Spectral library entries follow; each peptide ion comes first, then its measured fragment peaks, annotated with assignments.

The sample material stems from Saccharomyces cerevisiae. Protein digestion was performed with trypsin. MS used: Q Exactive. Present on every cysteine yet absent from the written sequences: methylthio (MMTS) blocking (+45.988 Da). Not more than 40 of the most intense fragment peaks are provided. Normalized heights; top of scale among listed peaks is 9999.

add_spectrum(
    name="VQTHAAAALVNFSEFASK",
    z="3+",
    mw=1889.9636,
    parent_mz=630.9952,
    peaks=[(136.075, 2519), (147.112, 976, "y(1)"), (157.133, 1398, "internal AL-CO"), (175.119, 818), (185.128, 868, "internal AL"), (185.164, 2510, "internal LV-CO"), (187.144, 2186), (199.180, 1090), (204.134, 815), (213.159, 1065, "internal LV"), (214.119, 976, "internal VN"), (234.122, 1263), (234.144, 1842, "y(2)"), (305.181, 1328, "y(3)"), (364.149, 944, "internal FSE"), (452.250, 2169, "y(4)"), (537.282, 1260, "b(5)"), (581.292, 1484, "y(5)"), (605.344, 1084), (608.318, 1485, "b(6)"), (651.318, 1306), (668.322, 4770, "y(6)"), (679.353, 3271, "b(7)"), (698.370, 991), (722.386, 903), (750.387, 9999, "b(8)"), (810.452, 1036), (811.452, 1099), (815.389, 2978, "y(7)"), (831.507, 821), (835.476, 861, "a(9)"), (863.471, 6220, "b(9)"), (912.405, 1537, "y(8)-NH3"), (929.433, 5815, "y(8)"), (940.405, 784), (962.542, 856, "b(10)"), (1011.472, 967, "y(9)-NH3"), (1028.501, 1255, "y(9)"), (1048.595, 794), (1076.571, 2031, "b(11)")]
)
Reliability: 99%

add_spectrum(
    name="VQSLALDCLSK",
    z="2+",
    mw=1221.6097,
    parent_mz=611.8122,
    peaks=[(86.097, 9999, "imm. L/I"), (97.479, 911), (101.071, 3405, "imm. Q"), (110.071, 1985), (117.102, 4375), (120.081, 3952), (129.102, 3425, "y(1)-H2O"), (130.086, 803, "y(1)-NH3"), (136.075, 2715), (143.117, 2641), (147.112, 1683, "y(1)"), (171.112, 560), (173.128, 767, "internal SL-CO"), (175.118, 793), (183.112, 829, "internal SL-H2O"), (187.143, 877), (194.080, 879), (199.180, 609), (200.138, 861, "a(2)"), (201.123, 1435, "internal SL"), (211.107, 2355, "b(2)-NH3"), (228.134, 6108, "b(2)"), (231.112, 837), (234.144, 1528, "y(2)"), (235.117, 884), (272.159, 625, "internal SLA"), (273.118, 722), (297.154, 1745, "b(3)-H2O"), (315.165, 2224, "b(3)"), (355.070, 609), (356.069, 835), (454.724, 561, "y(8)^2"), (496.223, 2152, "y(4)"), (631.262, 582), (696.356, 620), (724.330, 2402, "y(6)"), (795.373, 3064, "y(7)"), (908.443, 3442, "y(8)"), (970.561, 597), (995.484, 7533, "y(9)")]
)
Reliability: 99%

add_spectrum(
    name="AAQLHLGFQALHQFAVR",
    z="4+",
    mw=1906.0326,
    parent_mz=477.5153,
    peaks=[(136.075, 1500), (143.081, 3349, "b(2)"), (169.084, 1937), (175.118, 4375, "y(1)"), (177.101, 771), (183.101, 829), (200.102, 1503, "internal AQ"), (214.154, 1208), (223.153, 1651, "internal LH-CO"), (234.122, 881), (251.149, 3779, "internal LH"), (255.119, 1121), (266.123, 895, "internal HQ"), (311.172, 976), (345.223, 1081, "y(3)"), (361.195, 816), (362.181, 2727), (379.206, 3940, "y(6)^2"), (404.193, 1115, "internal GFQA"), (411.148, 1344), (420.160, 1305), (424.255, 1092), (425.260, 2575), (492.290, 4353, "y(4)"), (534.261, 837), (538.341, 1398), (551.202, 902), (583.309, 828), (602.325, 915), (620.349, 9999, "y(5)"), (632.278, 881), (637.340, 3039, "y(11)^2"), (639.205, 867), (654.327, 1237), (693.882, 3593, "y(12)^2"), (757.408, 8485, "y(6)"), (767.414, 994), (870.490, 3174, "y(7)"), (941.522, 3081, "y(8)"), (1273.689, 961)]
)
Reliability: 99%

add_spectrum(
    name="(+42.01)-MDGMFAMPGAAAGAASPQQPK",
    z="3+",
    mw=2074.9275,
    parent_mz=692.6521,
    peaks=[(174.057, 1044, "b(1)"), (175.118, 1299), (187.143, 1232), (199.179, 1091), (205.097, 1534), (226.118, 1958, "internal PQ"), (244.166, 1245, "y(2)"), (262.117, 1092), (289.084, 3693, "b(2)"), (297.155, 1836, "internal PGAA"), (346.106, 9999, "b(3)"), (354.176, 1537, "internal PQQ"), (368.190, 886, "internal PGAAA"), (477.140, 1389, "b(4)"), (597.333, 3711, "y(5)"), (624.215, 1329, "b(5)"), (684.363, 1564, "y(6)"), (755.403, 1665, "y(7)"), (883.461, 3425, "y(9)"), (965.475, 1102)]
)
Reliability: 99%

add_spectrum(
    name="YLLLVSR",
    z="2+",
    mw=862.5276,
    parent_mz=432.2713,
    peaks=[(66.202, 294), (70.066, 1070), (72.081, 680, "imm. V"), (84.045, 196), (84.081, 461), (86.097, 6186, "imm. L/I"), (88.040, 210), (98.984, 2724), (110.071, 195), (120.081, 1215), (129.102, 828), (130.087, 179), (131.069, 151), (136.075, 9999, "imm. Y"), (147.112, 222), (158.092, 171, "y(1)-NH3"), (169.085, 157), (175.119, 1293, "y(1)"), (183.148, 158), (198.991, 174), (199.180, 1421, "internal LL-CO"), (204.134, 294), (208.952, 628), (210.950, 687), (227.175, 752, "internal LL"), (233.113, 175), (245.123, 187, "y(2)-NH3"), (249.159, 7089, "a(2)"), (262.151, 644, "y(2)"), (277.154, 2439, "b(2)"), (344.191, 262, "y(3)-NH3"), (361.218, 2048, "y(3)"), (388.211, 183), (415.242, 207), (474.302, 3606, "y(4)"), (474.364, 237), (569.372, 175, "y(5)-H2O"), (570.359, 165, "y(5)-NH3"), (587.385, 8608, "y(5)"), (700.469, 890, "y(6)")]
)
Reliability: 99%